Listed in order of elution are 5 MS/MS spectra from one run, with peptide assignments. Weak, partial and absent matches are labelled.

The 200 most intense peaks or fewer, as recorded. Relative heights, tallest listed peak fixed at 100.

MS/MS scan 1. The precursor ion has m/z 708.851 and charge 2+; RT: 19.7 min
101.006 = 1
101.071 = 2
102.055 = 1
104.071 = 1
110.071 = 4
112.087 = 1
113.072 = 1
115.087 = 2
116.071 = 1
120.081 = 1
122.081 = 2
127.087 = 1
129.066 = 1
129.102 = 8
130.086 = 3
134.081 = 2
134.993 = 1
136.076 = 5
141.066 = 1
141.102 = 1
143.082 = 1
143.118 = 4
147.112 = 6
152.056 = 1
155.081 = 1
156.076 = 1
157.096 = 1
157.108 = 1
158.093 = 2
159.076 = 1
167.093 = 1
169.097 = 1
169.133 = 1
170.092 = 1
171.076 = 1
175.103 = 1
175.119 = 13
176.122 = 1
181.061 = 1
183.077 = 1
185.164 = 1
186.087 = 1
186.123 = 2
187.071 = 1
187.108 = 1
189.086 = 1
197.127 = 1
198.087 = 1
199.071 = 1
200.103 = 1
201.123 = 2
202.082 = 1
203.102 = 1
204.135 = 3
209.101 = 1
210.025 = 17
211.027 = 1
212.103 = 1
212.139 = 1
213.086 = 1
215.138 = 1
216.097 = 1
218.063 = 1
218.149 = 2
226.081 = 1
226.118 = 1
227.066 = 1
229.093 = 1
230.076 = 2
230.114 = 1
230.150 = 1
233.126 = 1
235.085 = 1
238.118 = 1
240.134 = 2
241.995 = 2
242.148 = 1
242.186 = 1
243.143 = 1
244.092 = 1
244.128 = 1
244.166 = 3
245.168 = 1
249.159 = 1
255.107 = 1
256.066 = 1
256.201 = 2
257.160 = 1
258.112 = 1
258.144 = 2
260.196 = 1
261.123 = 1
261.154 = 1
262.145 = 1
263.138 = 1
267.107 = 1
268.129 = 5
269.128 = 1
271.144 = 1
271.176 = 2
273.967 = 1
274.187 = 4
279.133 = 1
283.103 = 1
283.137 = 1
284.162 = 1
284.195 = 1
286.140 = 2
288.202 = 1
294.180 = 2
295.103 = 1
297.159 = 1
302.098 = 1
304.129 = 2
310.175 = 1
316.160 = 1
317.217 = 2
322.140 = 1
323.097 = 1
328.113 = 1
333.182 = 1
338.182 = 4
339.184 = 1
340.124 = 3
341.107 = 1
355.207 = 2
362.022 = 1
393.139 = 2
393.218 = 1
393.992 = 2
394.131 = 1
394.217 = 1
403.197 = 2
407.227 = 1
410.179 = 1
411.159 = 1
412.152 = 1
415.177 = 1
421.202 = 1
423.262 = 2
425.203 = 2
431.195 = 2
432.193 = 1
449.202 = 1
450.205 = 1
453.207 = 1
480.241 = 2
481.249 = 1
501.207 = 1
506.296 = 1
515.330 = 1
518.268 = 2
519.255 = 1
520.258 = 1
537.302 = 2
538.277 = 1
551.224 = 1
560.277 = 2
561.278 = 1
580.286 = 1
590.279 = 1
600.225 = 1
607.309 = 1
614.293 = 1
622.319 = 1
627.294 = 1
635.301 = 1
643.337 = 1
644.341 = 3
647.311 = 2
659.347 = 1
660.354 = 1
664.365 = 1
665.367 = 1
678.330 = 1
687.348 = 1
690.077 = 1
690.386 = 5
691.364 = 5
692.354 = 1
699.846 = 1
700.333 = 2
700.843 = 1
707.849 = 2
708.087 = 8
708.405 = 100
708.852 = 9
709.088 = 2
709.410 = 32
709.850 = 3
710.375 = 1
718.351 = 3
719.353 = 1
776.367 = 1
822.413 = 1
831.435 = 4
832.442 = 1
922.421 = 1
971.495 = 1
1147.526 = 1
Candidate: ENGGARLAEYHAK at M+1
Match probability: 0.90
Other contenders: none
Mods: none | Theoretical neutral mass: 1414.6953 Da | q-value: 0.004
Annotation: 102.055 a(1) | 110.071 Imm-H | 112.087 Imm-R-NH3 | 129.102 y(1)-H2O | 130.086 y(1)-NH3 | 136.076 Imm-Y | 147.112 y(1) | 186.087 internal-GGA | 201.123 y(2)-NH3 | 216.097 a(2) | 218.149 y(2) | 226.081 b(2)-H2O | 227.066 b(2)-NH3 | 229.093 internal-NGG | 244.092 b(2) | 283.103 b(3)-H2O | 338.182 y(3)-NH3 | 339.184 y(3)-NH3 iso1 | 340.124 b(4)-H2O | 341.107 b(4)-NH3 | 355.207 y(3) | 411.159 b(5)-H2O | 501.207 internal-AEYH | 518.268 y(4) | 635.301 b(12)^2+ | 647.311 y(5) | 699.846 precursor-NH3^2+ | 700.333 y(6)-H2O | 718.351 y(6) | 719.353 y(6) iso1 | 831.435 y(7) | 832.442 y(7) iso1

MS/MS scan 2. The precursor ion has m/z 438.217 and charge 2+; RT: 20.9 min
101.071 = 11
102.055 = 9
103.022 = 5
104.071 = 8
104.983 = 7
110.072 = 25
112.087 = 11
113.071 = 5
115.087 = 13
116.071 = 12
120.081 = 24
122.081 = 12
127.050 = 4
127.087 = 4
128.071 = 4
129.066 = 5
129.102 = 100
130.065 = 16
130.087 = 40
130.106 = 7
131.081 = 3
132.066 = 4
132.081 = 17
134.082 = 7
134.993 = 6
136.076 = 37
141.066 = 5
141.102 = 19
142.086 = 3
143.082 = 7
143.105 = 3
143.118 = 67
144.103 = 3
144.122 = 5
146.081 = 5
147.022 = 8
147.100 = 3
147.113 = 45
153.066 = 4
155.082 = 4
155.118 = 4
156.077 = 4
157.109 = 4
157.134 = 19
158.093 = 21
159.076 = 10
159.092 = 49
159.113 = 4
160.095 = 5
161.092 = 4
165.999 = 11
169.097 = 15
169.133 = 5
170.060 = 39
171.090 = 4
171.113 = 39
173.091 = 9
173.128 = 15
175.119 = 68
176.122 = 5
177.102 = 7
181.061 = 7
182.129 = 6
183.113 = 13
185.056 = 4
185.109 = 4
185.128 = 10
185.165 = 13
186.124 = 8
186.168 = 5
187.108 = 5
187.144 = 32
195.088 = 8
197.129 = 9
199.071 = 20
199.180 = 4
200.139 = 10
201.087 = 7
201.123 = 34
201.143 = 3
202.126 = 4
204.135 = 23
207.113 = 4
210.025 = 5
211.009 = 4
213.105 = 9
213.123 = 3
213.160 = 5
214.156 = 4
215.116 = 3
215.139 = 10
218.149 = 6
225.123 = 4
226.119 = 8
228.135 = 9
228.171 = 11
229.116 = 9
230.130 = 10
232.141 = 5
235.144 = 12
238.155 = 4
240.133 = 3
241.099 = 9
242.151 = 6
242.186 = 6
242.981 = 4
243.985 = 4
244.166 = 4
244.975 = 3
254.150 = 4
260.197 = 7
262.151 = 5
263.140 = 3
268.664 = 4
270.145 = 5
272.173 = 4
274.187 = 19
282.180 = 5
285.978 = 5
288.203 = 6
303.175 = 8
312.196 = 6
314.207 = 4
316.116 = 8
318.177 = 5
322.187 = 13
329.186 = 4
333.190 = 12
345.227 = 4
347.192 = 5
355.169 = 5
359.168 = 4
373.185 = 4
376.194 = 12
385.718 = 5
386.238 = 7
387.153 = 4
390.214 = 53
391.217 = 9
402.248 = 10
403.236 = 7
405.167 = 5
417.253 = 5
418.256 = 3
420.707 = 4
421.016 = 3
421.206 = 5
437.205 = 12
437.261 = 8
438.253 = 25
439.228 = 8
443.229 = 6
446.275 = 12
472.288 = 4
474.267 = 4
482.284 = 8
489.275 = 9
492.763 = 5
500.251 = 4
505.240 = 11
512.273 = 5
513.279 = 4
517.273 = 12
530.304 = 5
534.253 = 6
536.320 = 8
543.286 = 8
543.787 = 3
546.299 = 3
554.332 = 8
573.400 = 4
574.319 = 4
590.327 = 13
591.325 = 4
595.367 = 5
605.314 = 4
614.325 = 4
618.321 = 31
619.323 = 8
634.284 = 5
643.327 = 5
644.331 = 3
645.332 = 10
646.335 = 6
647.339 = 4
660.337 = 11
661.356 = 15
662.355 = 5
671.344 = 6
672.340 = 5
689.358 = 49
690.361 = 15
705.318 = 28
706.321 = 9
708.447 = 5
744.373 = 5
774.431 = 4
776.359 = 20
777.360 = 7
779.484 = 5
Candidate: VAAED[+57.0215]WK
Match probability: 0.55
Other contenders: VAAEDWK[+57.0215] (0.10); VAAE[+57.0215]DWK (0.05); anything else (0.30)
These differ only in where the modification sits.
Annotation under the best match: 102.055 Imm-E | 129.102 y(1)-H2O | 130.087 y(1)-NH3 | 130.106 y(1)-H2O iso1 | 143.118 a(2) | 144.122 a(2) iso1 | 147.113 y(1) | 159.092 Imm-W | 160.095 Imm-W iso1 | 171.113 b(2) | 214.156 a(3) | 242.151 b(3) | 333.190 y(2) | 505.240 y(3) | 634.284 y(4) | 705.318 y(5) | 706.321 y(5) iso1 | 776.359 y(6) | 777.360 y(6) iso1

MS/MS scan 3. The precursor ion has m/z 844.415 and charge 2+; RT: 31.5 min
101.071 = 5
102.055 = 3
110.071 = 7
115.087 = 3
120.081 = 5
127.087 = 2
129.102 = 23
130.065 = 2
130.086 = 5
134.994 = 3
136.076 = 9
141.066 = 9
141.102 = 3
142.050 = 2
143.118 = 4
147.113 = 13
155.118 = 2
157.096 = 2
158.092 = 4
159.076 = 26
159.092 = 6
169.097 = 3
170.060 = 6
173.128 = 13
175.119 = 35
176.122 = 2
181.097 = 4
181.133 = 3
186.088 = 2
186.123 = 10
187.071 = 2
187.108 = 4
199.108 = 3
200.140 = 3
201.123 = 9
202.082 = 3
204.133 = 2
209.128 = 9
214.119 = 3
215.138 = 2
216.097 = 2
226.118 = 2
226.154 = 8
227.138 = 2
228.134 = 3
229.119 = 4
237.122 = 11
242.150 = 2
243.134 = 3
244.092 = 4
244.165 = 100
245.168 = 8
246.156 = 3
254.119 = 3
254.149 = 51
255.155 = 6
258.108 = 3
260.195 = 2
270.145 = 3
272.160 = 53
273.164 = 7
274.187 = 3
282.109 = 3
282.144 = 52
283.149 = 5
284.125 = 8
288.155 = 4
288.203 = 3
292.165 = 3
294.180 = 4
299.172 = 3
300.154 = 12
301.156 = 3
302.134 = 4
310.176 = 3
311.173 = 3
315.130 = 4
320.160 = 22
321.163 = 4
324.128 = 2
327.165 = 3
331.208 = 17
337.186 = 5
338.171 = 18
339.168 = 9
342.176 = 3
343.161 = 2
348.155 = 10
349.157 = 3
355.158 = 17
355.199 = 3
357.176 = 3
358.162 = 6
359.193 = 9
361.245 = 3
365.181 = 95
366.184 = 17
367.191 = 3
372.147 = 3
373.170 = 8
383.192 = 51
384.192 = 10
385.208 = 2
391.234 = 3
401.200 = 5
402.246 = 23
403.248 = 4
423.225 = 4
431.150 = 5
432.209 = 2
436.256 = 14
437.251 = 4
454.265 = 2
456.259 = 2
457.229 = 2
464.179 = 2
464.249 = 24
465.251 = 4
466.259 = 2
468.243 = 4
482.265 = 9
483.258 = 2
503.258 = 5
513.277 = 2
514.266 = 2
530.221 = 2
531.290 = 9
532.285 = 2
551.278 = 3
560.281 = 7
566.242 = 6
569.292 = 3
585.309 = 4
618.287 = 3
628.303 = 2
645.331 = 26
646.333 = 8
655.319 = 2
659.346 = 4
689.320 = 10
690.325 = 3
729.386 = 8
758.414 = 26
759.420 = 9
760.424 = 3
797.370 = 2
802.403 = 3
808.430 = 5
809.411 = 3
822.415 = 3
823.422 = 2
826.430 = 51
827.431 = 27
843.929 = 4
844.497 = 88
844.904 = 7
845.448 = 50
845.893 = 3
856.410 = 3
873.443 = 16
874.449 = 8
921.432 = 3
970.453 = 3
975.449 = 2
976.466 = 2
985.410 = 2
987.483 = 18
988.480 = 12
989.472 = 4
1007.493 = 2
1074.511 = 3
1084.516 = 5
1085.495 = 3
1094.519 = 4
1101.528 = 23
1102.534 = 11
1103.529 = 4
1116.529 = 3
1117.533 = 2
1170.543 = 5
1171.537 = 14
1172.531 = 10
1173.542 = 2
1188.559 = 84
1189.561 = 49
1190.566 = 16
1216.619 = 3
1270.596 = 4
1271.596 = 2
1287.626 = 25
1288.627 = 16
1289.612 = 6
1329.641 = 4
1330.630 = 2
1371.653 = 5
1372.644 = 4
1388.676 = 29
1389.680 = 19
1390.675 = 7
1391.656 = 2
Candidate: E[+57.0215]LTVSNNDINEAGVR
Match probability: 0.35
Other contenders: [+57.0215]-ELTVSNNDINEAGVR (0.25); anything else (0.40)
These differ only in where the modification sits.
Annotation under the best match: 102.055 Imm-E | 129.102 internal-GV-CO | 157.096 internal-GV | 158.092 y(1)-NH3 | 159.076 a(1) | 169.097 internal-VS-H2O | 173.128 internal-TV-CO | 175.119 y(1) | 176.122 y(1) iso1 | 187.108 internal-VS | 200.140 internal-IN-CO | 201.123 internal-TV | 202.082 internal-SN | 215.138 internal-LT | 216.097 internal-NE-CO | 228.134 internal-IN | 229.119 internal-DI | 244.092 internal-NE | 258.108 internal-EAG | 270.145 internal-TVS-H2O | 272.160 a(2) | 273.164 a(2) iso1 | 274.187 y(2) | 282.144 b(2)-H2O | 283.149 b(2)-H2O iso1 | 288.155 internal-TVS | 300.154 b(2) | 301.156 b(2) iso1 | 315.130 internal-NEA | 331.208 y(3) | 339.168 internal-INE-H2O | 343.161 internal-NDI | 357.176 internal-INE | 383.192 b(3)-H2O | 384.192 b(3)-H2O iso1 | 401.200 b(3) | 402.246 y(4) | 403.248 y(4) iso1 | 431.150 internal-SNND | 482.265 b(4)-H2O | 513.277 y(5)-H2O | 514.266 y(5)-NH3 | 531.290 y(5) | 569.292 b(5)-H2O | 628.303 y(6)-NH3 | 645.331 y(6) | 646.333 y(6) iso1 | 758.414 y(7) | 759.420 y(7) iso1 | 760.424 y(7) iso2 | 856.410 y(8)-NH3 | 873.443 y(8) | 874.449 y(8) iso1 | 970.453 y(9)-NH3 | 987.483 y(9) | 988.480 y(9) iso1 | 1101.528 y(10) | 1102.534 y(10) iso1 | 1103.529 y(10) iso2 | 1170.543 y(11)-H2O | 1171.537 y(11)-NH3 | 1172.531 y(11)-NH3 iso1 | 1173.542 y(11)-NH3 iso2 | 1188.559 y(11) | 1189.561 y(11) iso1 | 1190.566 y(11) iso2 | 1270.596 y(12)-NH3 | 1271.596 y(12)-NH3 iso1 | 1287.626 y(12) | 1288.627 y(12) iso1 | 1371.653 y(13)-NH3 | 1388.676 y(13) | 1389.680 y(13) iso1 | 1390.675 y(13) iso2

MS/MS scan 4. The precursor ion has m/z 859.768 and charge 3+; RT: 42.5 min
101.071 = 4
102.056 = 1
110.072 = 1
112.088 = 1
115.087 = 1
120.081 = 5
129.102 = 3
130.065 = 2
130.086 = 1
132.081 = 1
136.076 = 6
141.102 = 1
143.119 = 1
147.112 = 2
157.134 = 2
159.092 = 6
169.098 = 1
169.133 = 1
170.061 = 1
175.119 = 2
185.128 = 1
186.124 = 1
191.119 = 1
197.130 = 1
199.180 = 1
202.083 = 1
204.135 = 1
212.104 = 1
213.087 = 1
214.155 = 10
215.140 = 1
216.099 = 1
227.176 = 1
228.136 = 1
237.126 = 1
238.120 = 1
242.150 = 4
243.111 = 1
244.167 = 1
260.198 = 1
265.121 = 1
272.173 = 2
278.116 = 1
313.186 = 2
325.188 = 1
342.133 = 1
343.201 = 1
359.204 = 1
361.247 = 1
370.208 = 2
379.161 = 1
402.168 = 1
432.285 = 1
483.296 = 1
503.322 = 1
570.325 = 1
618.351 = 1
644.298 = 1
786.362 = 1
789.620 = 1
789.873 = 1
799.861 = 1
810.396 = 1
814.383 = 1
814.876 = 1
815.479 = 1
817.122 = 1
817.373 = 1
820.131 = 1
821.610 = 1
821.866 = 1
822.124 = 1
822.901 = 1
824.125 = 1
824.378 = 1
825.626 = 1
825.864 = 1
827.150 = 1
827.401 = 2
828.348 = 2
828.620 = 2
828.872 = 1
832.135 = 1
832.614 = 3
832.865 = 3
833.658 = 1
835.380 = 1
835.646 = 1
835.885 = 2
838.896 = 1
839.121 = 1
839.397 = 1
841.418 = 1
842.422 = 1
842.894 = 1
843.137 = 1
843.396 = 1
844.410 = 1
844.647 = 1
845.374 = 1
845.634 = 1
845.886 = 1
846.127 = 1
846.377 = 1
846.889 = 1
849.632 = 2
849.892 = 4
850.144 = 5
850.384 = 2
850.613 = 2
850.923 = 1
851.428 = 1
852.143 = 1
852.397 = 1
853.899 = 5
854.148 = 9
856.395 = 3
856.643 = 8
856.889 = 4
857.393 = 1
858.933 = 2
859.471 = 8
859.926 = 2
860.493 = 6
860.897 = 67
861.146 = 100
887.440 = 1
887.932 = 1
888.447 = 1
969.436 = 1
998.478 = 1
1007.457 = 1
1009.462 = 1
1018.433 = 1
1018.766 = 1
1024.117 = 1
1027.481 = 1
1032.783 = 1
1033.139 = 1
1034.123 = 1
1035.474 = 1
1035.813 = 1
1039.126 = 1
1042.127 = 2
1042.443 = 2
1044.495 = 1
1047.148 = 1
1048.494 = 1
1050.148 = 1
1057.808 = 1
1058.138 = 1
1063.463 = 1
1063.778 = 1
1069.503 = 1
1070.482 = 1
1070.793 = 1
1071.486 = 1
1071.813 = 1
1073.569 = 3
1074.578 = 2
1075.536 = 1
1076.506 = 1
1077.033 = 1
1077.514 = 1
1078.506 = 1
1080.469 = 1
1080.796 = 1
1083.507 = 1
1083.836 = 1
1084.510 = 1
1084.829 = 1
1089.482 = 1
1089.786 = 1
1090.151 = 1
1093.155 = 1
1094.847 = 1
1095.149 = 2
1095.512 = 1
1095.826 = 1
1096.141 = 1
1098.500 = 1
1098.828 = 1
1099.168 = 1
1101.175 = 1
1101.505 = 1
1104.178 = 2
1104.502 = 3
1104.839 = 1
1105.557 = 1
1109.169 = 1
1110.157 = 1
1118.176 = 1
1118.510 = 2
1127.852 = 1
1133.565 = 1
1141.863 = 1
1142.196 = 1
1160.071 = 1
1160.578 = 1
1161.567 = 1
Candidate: AIQLTYNPDESSK[+57.0215]PNMIDAATLK
Match probability: 0.10
Other contenders: AIQLTYNPDE[+57.0215]SSKPNMIDAATLK (0.10); [+57.0215]-AIQLTYNPDESSKPNMIDAATLK (0.10); AIQLTYNPD[+57.0215]ESSKPNMIDAATLK (0.05); anything else (0.65)
These differ only in where the modification sits.
Annotation under the best match: 101.071 Imm-Q | 102.056 Imm-E | 129.102 y(1)-H2O | 130.086 y(1)-NH3 | 136.076 Imm-Y | 147.112 y(1) | 157.134 a(2) | 185.128 b(2) | 260.198 y(2) | 313.186 b(3) | 361.247 y(3) | 432.285 y(4) | 503.322 y(5) | 618.351 y(6) | 849.892 b(15)-NH3^2+ | 887.440 y(16)^2+ | 998.478 b(9)-H2O | 1073.569 y(10) | 1074.578 y(10) iso1 | 1076.506 y(19)^2+

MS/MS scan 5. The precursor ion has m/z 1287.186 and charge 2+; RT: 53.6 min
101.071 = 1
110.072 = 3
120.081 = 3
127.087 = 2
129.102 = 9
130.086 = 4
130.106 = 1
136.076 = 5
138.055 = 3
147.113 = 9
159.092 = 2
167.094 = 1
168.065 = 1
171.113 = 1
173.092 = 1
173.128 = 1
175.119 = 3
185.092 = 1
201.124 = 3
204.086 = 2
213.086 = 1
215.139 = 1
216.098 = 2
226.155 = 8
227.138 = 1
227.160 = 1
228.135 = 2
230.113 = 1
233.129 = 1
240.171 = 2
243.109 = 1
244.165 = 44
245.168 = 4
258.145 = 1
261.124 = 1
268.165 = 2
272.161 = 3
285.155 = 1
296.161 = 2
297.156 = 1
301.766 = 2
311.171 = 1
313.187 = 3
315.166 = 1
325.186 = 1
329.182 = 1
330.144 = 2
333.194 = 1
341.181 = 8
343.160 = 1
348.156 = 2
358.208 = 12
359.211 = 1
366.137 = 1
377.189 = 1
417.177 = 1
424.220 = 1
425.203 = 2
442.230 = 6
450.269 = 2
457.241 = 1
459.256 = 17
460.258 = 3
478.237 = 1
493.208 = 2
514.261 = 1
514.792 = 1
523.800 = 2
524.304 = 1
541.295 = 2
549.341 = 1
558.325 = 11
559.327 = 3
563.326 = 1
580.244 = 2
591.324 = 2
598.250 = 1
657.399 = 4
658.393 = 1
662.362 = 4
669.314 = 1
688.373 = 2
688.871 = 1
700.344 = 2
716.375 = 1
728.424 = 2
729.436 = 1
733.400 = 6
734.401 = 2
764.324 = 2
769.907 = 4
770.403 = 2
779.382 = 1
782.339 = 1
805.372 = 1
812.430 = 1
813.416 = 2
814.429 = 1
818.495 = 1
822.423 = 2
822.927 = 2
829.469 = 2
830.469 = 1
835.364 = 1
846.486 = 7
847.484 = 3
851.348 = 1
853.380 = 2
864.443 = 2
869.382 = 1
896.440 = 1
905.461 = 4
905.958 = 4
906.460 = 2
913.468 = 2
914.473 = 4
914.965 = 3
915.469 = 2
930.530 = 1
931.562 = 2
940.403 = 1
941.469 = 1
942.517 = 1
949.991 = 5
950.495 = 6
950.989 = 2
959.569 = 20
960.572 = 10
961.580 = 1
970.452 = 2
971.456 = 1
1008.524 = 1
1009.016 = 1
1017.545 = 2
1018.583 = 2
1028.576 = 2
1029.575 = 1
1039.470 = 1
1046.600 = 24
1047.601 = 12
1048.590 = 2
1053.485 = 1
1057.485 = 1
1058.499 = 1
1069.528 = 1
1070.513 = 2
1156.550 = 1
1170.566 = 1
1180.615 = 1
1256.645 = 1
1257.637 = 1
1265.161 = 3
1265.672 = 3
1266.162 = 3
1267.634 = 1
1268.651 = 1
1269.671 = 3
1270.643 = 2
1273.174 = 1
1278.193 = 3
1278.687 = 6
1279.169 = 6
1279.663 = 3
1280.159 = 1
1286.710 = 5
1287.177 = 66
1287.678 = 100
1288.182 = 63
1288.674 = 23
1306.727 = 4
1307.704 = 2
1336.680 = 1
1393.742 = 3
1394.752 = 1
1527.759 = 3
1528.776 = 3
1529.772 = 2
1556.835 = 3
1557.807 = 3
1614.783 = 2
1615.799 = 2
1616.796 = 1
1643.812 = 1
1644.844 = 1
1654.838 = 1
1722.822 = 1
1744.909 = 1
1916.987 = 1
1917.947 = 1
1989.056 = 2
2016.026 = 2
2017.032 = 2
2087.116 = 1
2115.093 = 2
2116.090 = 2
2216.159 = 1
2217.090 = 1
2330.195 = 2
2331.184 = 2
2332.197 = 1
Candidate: [+57.0215]-RYTIAALLSPYSYSTTAVVTNPK
Match probability: 0.30
Other contenders: anything else (0.70)
Annotation: 129.102 y(1)-H2O | 130.086 y(1)-NH3 | 130.106 y(1)-H2O iso1 | 136.076 Imm-Y | 147.113 y(1) | 171.113 internal-AV | 173.092 internal-TA | 173.128 internal-LS-CO | 185.092 internal-SP | 201.124 internal-LS | 215.139 internal-TI | 216.098 internal-TN | 226.155 y(2)-H2O | 227.138 y(2)-NH3 | 227.160 y(2)-H2O iso1 | 233.129 internal-PY-CO | 244.165 y(2) | 245.168 y(2) iso1 | 261.124 internal-PY | 272.161 internal-TAV | 297.156 internal-VTN-H2O | 315.166 internal-VTN | 330.144 internal-SPY-H2O | 341.181 y(3)-NH3 | 348.156 internal-SPY | 358.208 y(3) | 359.211 y(3) iso1 | 377.189 b(2) | 442.230 y(4)-NH3 | 459.256 y(4) | 460.258 y(4) iso1 | 478.237 b(3) | 541.295 y(5)-NH3 | 558.325 y(5) | 559.327 y(5) iso1 | 563.326 a(4) | 591.324 b(4) | 598.250 internal-PYSYS | 657.399 y(6) | 662.362 b(5) | 688.373 b(12)-H2O^2+ | 688.871 b(12)-H2O^2+ iso1 | 716.375 b(6)-NH3 | 728.424 y(7) | 733.400 b(6) | 734.401 b(6) iso1 | 769.907 b(13)-H2O^2+ | 770.403 b(13)-H2O^2+ iso1 | 813.416 b(14)-H2O^2+ | 822.423 b(14)^2+ | 822.927 b(14)^2+ iso1 | 829.469 y(8) | 830.469 y(8) iso1 | 846.486 b(7) | 847.484 b(7) iso1 | 864.443 y(16)^2+ | 914.473 b(16)-H2O^2+ | 930.530 y(9) | 949.991 b(17)-H2O^2+ | 950.495 b(17)-H2O^2+ iso1 | 950.989 b(17)-H2O^2+ iso2 | 959.569 b(8) | 960.572 b(8) iso1 | 961.580 b(8) iso2 | 1008.524 b(18)^2+ | 1017.545 y(10) | 1028.576 b(9)-H2O | 1029.575 b(9)-H2O iso1 | 1046.600 b(9) | 1047.601 b(9) iso1 | 1180.615 y(11) | 1267.634 y(12) | 1278.193 precursor-H2O^2+ | 1278.687 precursor-NH3^2+ | 1287.177 precursor^2+ | 1287.678 precursor^2+ iso1 | 1288.182 precursor^2+ iso2 | 1288.674 precursor^2+ iso3 | 1306.727 b(11) | 1393.742 b(12) | 1394.752 b(12) iso1 | 1527.759 y(14) | 1556.835 b(13) | 1614.783 y(15) | 1615.799 y(15) iso1 | 1616.796 y(15) iso2 | 1643.812 b(14) | 1744.909 b(15) | 1916.987 b(17) | 2016.026 b(18) | 2017.032 b(18) iso1 | 2087.116 a(19) | 2115.093 b(19) | 2116.090 b(19) iso1 | 2216.159 b(20) | 2330.195 b(21) | 2331.184 b(21) iso1 | 2332.197 b(21) iso2

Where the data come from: Digestion was done with trypsin. MS instrument: Q Exactive HF-X.